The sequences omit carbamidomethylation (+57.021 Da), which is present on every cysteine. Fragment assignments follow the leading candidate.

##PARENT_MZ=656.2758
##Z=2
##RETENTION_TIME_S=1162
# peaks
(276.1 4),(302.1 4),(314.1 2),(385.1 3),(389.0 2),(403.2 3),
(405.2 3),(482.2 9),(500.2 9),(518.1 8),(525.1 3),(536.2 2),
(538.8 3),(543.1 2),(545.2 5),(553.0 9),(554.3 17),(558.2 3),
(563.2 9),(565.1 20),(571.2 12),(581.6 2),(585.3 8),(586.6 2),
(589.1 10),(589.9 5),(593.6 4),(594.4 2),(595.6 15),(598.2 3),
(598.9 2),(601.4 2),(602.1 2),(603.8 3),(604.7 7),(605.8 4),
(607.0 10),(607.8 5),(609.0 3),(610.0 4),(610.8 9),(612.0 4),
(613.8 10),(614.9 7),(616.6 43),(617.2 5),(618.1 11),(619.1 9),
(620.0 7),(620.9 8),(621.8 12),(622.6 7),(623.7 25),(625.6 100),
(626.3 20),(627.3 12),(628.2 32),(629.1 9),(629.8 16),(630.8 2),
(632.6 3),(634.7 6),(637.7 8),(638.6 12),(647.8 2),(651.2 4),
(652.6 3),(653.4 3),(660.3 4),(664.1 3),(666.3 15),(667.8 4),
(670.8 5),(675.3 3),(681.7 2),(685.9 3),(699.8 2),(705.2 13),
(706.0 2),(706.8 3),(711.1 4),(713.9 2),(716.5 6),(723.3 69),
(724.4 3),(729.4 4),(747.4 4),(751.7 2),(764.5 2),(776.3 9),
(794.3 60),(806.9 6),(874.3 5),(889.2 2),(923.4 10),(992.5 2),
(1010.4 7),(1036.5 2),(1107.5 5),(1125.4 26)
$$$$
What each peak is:
276.1  y2
302.1  b3
405.2  y3
500.2  b5-H2O
518.1  b5
554.3  y10-H2O++
563.2  y10++
565.1  y4
571.2  b6-H2O
589.1  b6
628.2  b7-H2O
629.1  b7-H2O iso1
666.3  y5
723.3  y6
724.4  y6 iso1
729.4  b8-H2O
747.4  b8
776.3  y7-H2O
794.3  y7
923.4  y8
992.5  y9-H2O
1010.4  y9
1036.5  b10
1107.5  y10-H2O
1125.4  y10
Proposed sequence: SVDSEAGTCETR
Estimated confidence: confident
Mass error: -2.9 ppm
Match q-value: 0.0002
Protein: Regulating synaptic membrane exocytosis 1 (Rims1, A0A668KL79)
Taxon: Mus musculus
Observed mass: 1310.537 Da
Stretches of unproven order: S1-V2, T11-R12

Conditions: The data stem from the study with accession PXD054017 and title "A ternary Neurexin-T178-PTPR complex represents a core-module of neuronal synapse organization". The study's record names Mus musculus and Rattus norvegicus. The proteins were cleaved with trypsin. For these spectra the fragmentation method was CID. Fragment m/z values are accurate only to about 0.5.